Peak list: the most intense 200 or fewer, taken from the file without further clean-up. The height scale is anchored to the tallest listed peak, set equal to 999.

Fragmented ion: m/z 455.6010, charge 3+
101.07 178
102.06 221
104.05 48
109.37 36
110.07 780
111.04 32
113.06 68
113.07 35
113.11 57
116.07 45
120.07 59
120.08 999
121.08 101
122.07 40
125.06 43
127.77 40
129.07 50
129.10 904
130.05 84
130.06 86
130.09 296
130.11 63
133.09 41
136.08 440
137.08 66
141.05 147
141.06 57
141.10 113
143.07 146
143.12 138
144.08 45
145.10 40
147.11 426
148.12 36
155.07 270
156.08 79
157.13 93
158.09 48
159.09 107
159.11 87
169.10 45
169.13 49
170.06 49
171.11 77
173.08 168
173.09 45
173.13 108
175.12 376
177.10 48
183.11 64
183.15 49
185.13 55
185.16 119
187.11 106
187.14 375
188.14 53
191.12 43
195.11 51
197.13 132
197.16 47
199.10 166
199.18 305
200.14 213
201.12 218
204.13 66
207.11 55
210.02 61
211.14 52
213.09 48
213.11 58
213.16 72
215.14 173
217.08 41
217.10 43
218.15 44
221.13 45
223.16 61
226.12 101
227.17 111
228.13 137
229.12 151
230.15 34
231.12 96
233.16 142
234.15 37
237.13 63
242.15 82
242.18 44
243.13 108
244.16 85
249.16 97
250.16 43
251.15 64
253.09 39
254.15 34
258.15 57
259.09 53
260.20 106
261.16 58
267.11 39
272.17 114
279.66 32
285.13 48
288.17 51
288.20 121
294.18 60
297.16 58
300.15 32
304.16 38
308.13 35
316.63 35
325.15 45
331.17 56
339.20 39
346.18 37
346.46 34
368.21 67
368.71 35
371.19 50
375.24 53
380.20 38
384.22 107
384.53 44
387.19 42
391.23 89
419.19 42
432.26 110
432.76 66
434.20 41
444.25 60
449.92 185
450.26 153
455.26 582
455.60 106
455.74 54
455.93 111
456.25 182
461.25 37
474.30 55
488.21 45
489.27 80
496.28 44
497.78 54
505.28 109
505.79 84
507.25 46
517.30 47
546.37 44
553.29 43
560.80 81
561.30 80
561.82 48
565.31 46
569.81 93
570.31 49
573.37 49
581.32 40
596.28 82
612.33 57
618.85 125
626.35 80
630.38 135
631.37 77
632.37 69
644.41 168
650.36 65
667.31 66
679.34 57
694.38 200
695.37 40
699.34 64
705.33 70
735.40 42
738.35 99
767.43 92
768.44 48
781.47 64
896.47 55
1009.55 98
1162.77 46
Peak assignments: 129.10 y1-H2O, 110.07 imm. H, 147.11 y1, 130.09 y1-NH3, 102.06 imm. E, 449.92 precursor-NH3^3, 101.07 imm. Q, 450.26 precursor-NH3^3+i, 630.38 y5, 618.85 y10^2, 455.93 precursor^3+i, 505.28 y8^2, 384.22 y6^2, 455.60 precursor^3, 260.20 y2, 226.12 b2-NH3, 1009.55 y8, 767.43 y6, 505.79 y8^2+i, 489.27 b8^2, 631.37 y5+i, 368.21 b6^2, 896.47 y7, 371.19 int(LEQ), 561.82 y9^2, 517.30 y4, 496.28 y8-H2O^2, 242.18 y2-H2O, 553.29 b9^2, 735.40 b6, 581.32 b5-NH3, 339.20 b3-NH3, 148.12 y1+i, 368.71 b6^2+i, 113.07 b2-H2O^2
Assignment: KNILEHLEQLK (99%)
Monoisotopic mass: 1363.7823 Da | Precursor error: -0.9 ppm | Bond coverage: 10 of 10 | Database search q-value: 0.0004 | Protein: Isoform 2 of H(+)/Cl(-) exchange transporter 3 (CLCN3, P51790-2) | Stretches of unproven order: none

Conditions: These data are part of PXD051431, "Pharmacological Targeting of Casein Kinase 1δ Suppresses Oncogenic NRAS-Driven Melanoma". The analysed material came from Homo sapiens. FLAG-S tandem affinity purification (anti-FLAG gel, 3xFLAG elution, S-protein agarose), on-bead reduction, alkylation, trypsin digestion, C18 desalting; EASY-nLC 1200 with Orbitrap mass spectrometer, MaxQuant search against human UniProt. Cleavage enzyme: trypsin. Mass spectrometer: Q Exactive. Fragmentation method: HCD.